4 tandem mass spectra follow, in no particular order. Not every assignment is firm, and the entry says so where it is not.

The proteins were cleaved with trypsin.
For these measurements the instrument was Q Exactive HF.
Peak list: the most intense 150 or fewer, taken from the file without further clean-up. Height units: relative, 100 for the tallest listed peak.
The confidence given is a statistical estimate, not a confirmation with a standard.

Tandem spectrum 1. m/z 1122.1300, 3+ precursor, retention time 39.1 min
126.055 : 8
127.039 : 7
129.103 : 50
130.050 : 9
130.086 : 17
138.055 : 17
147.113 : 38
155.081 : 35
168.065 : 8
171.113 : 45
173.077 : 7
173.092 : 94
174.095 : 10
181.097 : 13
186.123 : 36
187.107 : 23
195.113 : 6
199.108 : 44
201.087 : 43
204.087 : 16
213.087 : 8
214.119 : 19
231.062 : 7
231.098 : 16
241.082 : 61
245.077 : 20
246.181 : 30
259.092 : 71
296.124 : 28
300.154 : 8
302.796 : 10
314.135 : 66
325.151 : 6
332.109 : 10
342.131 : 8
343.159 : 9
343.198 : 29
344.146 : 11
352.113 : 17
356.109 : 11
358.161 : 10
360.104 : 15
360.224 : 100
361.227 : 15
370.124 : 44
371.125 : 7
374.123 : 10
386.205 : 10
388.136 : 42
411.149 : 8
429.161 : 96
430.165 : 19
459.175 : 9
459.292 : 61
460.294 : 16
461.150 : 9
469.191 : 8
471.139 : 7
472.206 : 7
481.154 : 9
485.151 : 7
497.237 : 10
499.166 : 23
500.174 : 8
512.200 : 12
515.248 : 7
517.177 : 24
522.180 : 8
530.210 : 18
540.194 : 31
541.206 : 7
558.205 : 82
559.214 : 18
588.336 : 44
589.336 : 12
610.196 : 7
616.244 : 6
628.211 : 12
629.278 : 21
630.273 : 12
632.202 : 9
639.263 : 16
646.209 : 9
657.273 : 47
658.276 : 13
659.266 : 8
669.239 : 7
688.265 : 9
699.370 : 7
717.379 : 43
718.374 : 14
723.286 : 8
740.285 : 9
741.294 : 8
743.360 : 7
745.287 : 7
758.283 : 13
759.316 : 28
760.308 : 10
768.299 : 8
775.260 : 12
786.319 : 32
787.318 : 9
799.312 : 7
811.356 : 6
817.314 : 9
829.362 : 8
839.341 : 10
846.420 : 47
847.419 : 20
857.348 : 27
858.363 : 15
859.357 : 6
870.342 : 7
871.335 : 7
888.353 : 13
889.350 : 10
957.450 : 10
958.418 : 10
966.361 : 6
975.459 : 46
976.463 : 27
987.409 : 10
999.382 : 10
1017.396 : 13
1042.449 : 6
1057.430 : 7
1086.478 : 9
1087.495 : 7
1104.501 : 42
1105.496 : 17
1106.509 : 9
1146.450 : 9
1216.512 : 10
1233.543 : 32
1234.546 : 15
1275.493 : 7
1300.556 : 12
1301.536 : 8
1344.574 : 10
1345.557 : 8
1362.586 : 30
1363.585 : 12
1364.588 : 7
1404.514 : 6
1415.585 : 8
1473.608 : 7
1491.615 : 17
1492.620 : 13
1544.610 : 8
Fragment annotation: [(181.097, "y3^2"), (231.098, "a2"), (241.082, "b2-H2O"), (259.092, "b2"), (370.124, "b3-H2O"), (371.125, "b3-H2O+i"), (388.136, "b3"), (499.166, "b4-H2O"), (500.174, "b4-H2O+i"), (517.177, "b4"), (628.211, "b5-H2O"), (775.260, "b6"), (1415.585, "y24-H2O^2")]
Candidate peptides:
1. EEEEEEEEEEKEERPEEEDDRASAAEGR, possible

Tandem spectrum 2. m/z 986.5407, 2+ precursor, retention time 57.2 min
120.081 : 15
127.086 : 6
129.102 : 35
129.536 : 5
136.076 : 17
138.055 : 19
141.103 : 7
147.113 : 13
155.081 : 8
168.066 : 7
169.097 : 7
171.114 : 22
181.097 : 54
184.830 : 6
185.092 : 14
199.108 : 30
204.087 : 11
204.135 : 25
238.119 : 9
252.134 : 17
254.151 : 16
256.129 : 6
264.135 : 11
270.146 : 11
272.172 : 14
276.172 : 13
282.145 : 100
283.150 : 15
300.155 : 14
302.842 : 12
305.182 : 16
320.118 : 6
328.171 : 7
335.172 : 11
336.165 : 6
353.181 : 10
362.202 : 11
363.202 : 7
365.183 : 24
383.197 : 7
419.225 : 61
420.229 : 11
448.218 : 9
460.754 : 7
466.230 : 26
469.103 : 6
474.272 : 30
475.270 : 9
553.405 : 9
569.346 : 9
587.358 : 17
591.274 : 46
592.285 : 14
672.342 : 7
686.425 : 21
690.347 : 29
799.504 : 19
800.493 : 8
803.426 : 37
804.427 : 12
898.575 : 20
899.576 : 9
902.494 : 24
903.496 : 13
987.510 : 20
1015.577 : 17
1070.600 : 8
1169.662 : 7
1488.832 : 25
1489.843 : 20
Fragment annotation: [(120.081, "immonium F"), (129.102, "y1-H2O"), (141.103, "int AP-CO"), (147.113, "y1"), (169.097, "int AP"), (171.114, "int PT-CO"), (181.097, "int PT-H2O"), (185.092, "b2"), (199.108, "int PT"), (204.135, "y2"), (252.134, "int APT-H2O"), (254.151, "a3"), (264.135, "b3-H2O"), (270.146, "int APT"), (276.172, "int FK"), (282.145, "b3"), (283.150, "b3+i"), (300.155, "int PTT"), (305.182, "y3"), (362.202, "y4"), (365.183, "b4-H2O"), (383.197, "b4"), (419.225, "y5"), (420.229, "y5+i"), (466.230, "b5-H2O"), (474.272, "int PTFK"), (587.358, "int PTFKL"), (591.274, "y7"), (686.425, "int PTFKLV"), (690.347, "y8"), (803.426, "y9"), (804.427, "y9+i"), (902.494, "y10"), (903.496, "y10+i"), (1015.577, "y11"), (1169.662, "b11"), (1488.832, "y15"), (1489.843, "y15+i")]
Candidate peptides:
1. [+42.0106]-AAPTTPTFKLVLVGDGGTGK, confident

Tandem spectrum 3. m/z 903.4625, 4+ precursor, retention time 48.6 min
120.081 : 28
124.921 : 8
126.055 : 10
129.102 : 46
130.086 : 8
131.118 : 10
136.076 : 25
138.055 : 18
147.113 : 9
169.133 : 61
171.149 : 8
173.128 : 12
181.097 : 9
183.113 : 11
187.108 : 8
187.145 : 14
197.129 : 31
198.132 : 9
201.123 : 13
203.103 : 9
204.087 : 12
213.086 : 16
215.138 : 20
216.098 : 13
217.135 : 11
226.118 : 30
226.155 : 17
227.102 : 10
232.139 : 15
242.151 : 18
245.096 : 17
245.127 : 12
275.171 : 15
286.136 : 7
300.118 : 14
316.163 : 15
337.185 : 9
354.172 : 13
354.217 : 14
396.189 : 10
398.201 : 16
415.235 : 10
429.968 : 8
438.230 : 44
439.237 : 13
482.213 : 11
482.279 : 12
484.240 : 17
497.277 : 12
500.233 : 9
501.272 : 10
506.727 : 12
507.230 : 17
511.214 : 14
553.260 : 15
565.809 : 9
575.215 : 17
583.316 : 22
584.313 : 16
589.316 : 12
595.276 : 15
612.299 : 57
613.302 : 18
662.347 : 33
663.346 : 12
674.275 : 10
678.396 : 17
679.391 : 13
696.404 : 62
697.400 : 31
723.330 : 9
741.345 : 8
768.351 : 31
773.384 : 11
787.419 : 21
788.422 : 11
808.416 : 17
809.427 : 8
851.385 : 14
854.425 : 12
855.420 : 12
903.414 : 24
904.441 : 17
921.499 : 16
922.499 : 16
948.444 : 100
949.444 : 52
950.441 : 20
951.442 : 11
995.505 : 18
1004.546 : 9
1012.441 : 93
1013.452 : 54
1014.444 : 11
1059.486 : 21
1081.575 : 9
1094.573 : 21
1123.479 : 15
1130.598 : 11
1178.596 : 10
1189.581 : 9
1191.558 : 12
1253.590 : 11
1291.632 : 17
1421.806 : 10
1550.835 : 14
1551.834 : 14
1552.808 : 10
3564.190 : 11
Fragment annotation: [(129.102, "y1-H2O"), (130.086, "y1-NH3"), (136.076, "immonium Y"), (147.113, "y1"), (201.123, "y2-NH3"), (226.118, "b3"), (275.171, "y3"), (300.118, "int PDS"), (354.172, "b4"), (438.230, "y4"), (439.237, "y4+i"), (482.279, "b5"), (484.240, "int EPKE"), (500.233, "int PDSVT"), (506.727, "y9^2"), (553.260, "y5"), (575.215, "int PM[+15.9949]SQD"), (583.316, "b6"), (589.316, "b12-H2O^2"), (612.299, "int PKEEQ"), (613.302, "int PKEEQ+i"), (678.396, "b7-H2O"), (679.391, "b7-NH3"), (696.404, "b7"), (768.351, "y7"), (851.385, "y8-CH4SO"), (948.444, "y9-CH4SO"), (949.444, "y9-CH4SO+i"), (950.441, "y9-CH4SO+2i"), (951.442, "y9-CH4SO+3i"), (995.505, "b10"), (1012.441, "y9"), (1013.452, "y9+i"), (1081.575, "b20^2"), (1094.573, "b11"), (1123.479, "y10-NH3"), (1178.596, "b12-NH3"), (1189.581, "y11-CH4SO"), (1253.590, "y11"), (1421.806, "b14"), (1550.835, "b15"), (1551.834, "b15+i")]
Candidate peptides:
1. AGPQKTLPDSVTIIEPKEEQPVLQPM[+15.9949]SQDYGAK, confident

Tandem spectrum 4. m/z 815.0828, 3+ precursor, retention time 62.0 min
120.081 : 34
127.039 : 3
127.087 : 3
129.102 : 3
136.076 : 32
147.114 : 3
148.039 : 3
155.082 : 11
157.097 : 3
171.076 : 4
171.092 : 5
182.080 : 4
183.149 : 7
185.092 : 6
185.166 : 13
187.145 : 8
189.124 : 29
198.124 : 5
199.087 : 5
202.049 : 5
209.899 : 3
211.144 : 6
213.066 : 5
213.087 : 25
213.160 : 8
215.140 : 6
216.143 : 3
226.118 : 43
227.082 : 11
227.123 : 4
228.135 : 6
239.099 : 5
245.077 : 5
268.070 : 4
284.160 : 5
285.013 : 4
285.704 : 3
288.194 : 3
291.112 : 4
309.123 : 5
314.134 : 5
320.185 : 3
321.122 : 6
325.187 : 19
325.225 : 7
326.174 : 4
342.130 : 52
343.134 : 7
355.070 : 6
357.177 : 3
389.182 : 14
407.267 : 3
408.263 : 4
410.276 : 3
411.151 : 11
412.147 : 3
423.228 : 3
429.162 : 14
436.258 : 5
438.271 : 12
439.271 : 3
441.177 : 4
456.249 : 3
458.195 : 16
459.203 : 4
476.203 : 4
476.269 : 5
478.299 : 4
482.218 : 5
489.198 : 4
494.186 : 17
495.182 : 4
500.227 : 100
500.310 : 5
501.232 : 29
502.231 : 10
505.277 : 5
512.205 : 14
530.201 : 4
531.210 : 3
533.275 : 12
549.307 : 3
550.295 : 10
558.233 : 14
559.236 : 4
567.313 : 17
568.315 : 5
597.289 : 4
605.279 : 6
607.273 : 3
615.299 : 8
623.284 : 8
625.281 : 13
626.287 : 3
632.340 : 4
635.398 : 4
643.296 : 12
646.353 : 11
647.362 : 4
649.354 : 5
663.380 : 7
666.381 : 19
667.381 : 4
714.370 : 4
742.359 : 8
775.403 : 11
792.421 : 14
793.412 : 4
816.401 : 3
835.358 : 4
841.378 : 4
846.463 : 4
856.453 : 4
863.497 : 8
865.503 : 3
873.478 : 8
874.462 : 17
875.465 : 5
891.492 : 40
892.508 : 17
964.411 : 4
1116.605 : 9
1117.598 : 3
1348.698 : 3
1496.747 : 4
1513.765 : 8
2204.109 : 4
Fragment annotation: [(120.081, "immonium F"), (127.087, "a2"), (136.076, "immonium Y"), (155.082, "b2"), (189.124, "y2"), (198.124, "a3"), (226.118, "b3"), (227.123, "b3+i"), (288.194, "y3"), (325.187, "int PLN"), (342.130, "int PDE"), (343.134, "int PDE+i"), (357.177, "int NLE"), (389.182, "int PQY"), (408.263, "a5"), (429.162, "int PDES"), (436.258, "b5"), (438.271, "int PLNL"), (439.271, "int PLNL+i"), (489.198, "int FPDE"), (533.275, "b6-NH3"), (550.295, "b6"), (567.313, "int PLNLE"), (568.315, "int PLNLE+i"), (623.284, "int PQYSF"), (643.296, "int PDESTL"), (646.353, "b7-NH3"), (647.362, "b7-NH3+i"), (663.380, "b7"), (666.381, "int PLNLEV"), (667.381, "int PLNLEV+i"), (775.403, "b8-NH3"), (792.421, "b8"), (863.497, "a9"), (873.478, "b9-H2O"), (874.462, "b9-NH3"), (875.465, "b9-NH3+i"), (891.492, "b9"), (1116.605, "b11"), (1348.698, "b13-H2O"), (1496.747, "b14-NH3"), (1513.765, "b14")]
Candidate peptides:
1. GPAPLNLEVPQYSFPDESTLVIG, probable